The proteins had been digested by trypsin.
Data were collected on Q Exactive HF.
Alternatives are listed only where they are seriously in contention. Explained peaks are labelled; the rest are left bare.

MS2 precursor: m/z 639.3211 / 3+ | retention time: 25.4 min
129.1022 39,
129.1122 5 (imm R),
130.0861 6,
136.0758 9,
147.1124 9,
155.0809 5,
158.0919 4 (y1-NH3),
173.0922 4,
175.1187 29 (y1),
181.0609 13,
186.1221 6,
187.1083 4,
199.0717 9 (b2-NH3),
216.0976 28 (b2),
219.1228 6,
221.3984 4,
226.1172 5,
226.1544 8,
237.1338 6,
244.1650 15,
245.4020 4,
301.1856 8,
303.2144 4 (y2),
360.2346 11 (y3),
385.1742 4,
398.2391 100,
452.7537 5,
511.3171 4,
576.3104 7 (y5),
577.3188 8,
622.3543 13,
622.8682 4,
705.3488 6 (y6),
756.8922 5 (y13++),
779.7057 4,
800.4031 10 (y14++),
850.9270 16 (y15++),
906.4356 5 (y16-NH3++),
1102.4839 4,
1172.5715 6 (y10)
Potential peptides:
* SQTSSPRPELQESEGKR - very strong, 99%
Chemical formula: C77H130N26O31; Calculated mass: 1914.9395 Da; Precursor mass error: +1.0 ppm; Intensity explained: 33%; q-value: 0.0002; Residues the ladder does not order: S1-Q2, S5-R7, P8-Q11, S13-E14